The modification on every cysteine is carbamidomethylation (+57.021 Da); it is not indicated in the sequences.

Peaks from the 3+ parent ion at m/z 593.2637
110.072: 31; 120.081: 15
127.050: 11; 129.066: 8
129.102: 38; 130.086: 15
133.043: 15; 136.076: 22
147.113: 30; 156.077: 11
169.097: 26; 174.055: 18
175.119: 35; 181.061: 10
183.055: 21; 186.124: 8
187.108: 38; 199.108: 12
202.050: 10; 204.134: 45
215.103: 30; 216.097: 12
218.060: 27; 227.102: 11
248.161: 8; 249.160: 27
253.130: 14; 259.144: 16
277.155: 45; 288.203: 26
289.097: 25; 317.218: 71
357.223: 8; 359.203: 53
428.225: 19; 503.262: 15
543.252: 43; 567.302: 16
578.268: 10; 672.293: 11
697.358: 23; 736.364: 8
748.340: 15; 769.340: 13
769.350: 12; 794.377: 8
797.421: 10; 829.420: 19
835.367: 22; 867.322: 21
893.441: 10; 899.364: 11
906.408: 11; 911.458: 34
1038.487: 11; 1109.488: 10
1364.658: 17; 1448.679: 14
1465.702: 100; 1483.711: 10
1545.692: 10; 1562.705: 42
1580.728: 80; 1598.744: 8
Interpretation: SQGGAQVM(ox)EFCPHGTR
Confidence in the match: 0.60
Neutral mass: 1776.769 Da
Annotated peaks:
110.072  imm H
120.081  imm F
133.043  imm C(cam)
175.119  y1
216.097  b2
259.144  y2-NH3
567.302  y5
1562.705  y14

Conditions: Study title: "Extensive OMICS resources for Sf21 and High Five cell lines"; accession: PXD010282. The study covers Spodoptera frugiperda and Trichoplusia ni. Recorded for this sample: strain: Sf21; material: cells; extract: tryptic peptides, high pH reversed-phase prefractionated; method: MaxQuant Andromeda peak list, HCD FTMS. For digestion, trypsin was used. Charge deconvolution was applied to those fragments whose charge was readable.